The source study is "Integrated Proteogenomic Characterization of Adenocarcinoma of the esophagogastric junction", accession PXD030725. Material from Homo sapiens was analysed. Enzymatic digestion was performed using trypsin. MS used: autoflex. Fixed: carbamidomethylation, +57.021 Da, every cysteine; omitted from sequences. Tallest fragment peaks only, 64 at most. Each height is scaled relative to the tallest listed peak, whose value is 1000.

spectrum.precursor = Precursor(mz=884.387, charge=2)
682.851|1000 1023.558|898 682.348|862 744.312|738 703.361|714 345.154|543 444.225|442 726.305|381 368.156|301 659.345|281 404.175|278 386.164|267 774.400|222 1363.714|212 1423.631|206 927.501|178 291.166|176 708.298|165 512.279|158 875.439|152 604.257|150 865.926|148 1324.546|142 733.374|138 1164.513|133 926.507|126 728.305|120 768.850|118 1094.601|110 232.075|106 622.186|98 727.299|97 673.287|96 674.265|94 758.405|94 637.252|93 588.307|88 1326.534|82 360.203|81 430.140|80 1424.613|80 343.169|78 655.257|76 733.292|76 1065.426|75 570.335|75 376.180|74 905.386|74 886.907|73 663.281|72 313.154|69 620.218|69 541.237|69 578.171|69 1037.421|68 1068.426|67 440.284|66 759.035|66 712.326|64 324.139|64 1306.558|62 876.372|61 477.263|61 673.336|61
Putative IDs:
* CALVCECTAPESVSGK | 0.99
PTMs: only the fixed ones; Molecular formula: C70H118N20O27S3; Calculated mass: 1766.7637 Da; Share of listed intensity explained: 30%; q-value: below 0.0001; Protein's organism: Homo sapiens; Measured neutral mass: 1766.759 Da; Residues the ladder does not order: C1-A2, P10-E11, S12-V13, S14-K16
Ion assignments: 232.075 [b2] | 291.166 [y3] | 345.154 [b3] | 444.225 [b4] | 477.263 [y5] | 588.307 [y6-H2O] | 604.257 [b5] | 703.361 [y7] | 712.326 [y13²⁺] | 733.292 [b6] | 768.850 [y14²⁺] | 774.400 [y8] | 875.439 [y9] | 1037.421 [a9] | 1065.426 [b9] | 1164.513 [y11] | 1306.558 [y12-H2O] | 1324.546 [y12] | 1423.631 [y13]